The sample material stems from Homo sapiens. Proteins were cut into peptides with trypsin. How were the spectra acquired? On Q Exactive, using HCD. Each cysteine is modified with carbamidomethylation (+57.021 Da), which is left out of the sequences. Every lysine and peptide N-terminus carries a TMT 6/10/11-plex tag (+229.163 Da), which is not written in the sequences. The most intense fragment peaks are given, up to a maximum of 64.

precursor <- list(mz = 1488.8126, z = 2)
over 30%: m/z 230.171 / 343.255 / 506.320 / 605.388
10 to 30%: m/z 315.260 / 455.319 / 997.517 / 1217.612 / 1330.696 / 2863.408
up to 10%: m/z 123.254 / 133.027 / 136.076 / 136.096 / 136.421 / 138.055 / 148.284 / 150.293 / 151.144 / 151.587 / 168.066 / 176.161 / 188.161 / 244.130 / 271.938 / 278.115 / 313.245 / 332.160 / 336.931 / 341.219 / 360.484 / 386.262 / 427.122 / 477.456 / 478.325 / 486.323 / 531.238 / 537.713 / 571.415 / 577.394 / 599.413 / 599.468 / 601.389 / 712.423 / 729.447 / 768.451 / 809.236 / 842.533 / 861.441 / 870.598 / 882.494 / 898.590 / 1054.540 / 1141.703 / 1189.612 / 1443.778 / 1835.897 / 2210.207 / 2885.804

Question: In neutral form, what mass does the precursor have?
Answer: The calculation (m/z − 1.00728) × 2 returns 2975.611 Da.

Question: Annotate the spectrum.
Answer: 136.076 [imm. Y], 230.171 [tag ion], 244.130 [y2], 278.115 [int. YN], 315.260 [a1], 341.219 [int. LLN], 343.255 [b1], 455.319 [int. KP], 478.325 [a2], 486.323 [int. QK], 506.320 [b2], 577.394 [a3], 599.413 [int. LQK], 601.389 [y3], 605.388 [b3], 712.423 [y4-NH3], 729.447 [y4], 768.451 [b4], 842.533 [y5], 882.494 [b5], 997.517 [b6], 1054.540 [b7], 1189.612 [a8], 1217.612 [b8], 1330.696 [b9], 1443.778 [b10], 1835.897 [b13]

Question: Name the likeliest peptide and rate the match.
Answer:
  LYVYNDGYLLNYDLSVLQKPQ	0.99

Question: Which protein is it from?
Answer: Olfactomedin-4 (OLFM4, Q6UX06), residues 490 to 510.